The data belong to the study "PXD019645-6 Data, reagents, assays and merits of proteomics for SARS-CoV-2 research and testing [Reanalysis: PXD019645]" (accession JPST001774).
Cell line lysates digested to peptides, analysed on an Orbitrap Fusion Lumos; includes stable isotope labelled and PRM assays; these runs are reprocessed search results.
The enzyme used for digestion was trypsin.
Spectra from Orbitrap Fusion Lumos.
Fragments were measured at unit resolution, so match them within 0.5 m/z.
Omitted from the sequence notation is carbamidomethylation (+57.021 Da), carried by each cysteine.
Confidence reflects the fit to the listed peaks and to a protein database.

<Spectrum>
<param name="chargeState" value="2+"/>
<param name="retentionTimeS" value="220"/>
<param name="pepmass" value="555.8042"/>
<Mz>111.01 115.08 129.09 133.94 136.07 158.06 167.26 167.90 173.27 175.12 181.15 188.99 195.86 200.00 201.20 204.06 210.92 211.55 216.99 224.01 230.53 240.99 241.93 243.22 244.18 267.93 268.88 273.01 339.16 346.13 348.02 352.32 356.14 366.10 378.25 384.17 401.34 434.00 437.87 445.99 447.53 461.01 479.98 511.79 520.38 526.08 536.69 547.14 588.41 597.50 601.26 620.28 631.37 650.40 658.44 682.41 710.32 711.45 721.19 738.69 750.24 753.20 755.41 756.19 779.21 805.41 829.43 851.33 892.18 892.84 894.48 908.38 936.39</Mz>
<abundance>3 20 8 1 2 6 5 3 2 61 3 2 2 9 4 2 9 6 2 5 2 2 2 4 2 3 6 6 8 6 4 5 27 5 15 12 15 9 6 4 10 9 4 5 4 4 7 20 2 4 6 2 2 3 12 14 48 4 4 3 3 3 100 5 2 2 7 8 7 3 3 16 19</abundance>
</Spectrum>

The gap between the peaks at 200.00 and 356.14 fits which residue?
Observed 156.14, residue mass 156.10, matched to arginine (R).

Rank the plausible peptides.
AGARPGSLPER
Conf.: 99%

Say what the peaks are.
175.12: y1 +R
401.34: y3 +PE
601.26: y5 +SL
658.44: y6 +G
755.41: y7 +P
378.25: y7^2
129.09: b2 +AG
200.00: b3 +A
356.14: b4 +R
597.50: b7 +PGS
710.32: b8 +L
936.39: b10 +PE
158.06: y1-NH3
384.17: y3-NH3
894.48: y8-NH3
447.53: y8-H2O^2
111.01: b2-H2O
339.16: b4-NH3
682.41: a8
547.14: prec-H2O^2
711.45: b8+i

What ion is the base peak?
m/z 755.41: y7, the last 7 residues (PGSLPER), charge 1+.